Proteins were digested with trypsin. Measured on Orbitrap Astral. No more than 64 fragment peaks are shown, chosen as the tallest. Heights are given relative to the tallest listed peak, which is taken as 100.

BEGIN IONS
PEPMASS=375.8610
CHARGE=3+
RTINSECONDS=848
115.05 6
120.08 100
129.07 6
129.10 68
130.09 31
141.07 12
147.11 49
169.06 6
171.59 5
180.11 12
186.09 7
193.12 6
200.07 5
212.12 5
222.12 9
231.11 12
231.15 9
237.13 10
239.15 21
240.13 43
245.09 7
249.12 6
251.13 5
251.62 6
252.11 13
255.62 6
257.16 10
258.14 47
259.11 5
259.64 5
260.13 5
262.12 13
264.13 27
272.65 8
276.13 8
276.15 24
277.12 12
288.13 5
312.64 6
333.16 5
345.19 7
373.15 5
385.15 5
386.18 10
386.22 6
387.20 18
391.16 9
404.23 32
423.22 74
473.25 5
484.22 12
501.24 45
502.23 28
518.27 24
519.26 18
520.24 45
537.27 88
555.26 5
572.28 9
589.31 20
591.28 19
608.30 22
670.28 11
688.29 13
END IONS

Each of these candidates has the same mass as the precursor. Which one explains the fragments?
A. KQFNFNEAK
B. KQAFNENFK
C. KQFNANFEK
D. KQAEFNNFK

KQFNANFEK, labeled C. b and y ions matched in the spectrum: 6 for A, 4 for B, 11 for C and 2 for D.

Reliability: 99%
Peak labels: b2-18(2+) 120.08; y4 537.27; y3 423.22; y1-18 129.10; y1 147.11; y2-18 258.14; y4-17 520.24; b4-17 501.24; b2-17 240.13; b3 404.23; y1-17 130.09; b4 518.27; y2 276.15; y5 608.30; b2-18 239.15; b5 589.31; y5-17 591.28; b3-17 387.20; y4-18 519.26; int(FN) 262.12; int(FE) 277.12; b2 257.16; int(NFE) 391.16; b5-17 572.28; int(QF) 276.13; int(NA) 186.09; int(FE-28) 249.12; b3-18 386.22; int(NFE-18) 373.15; y4-18(2+) 260.13; int(FNA) 333.16; b4-17(2+) 251.13; b4(2+) 259.64; y3(2+) 212.12; int(FE-18) 259.11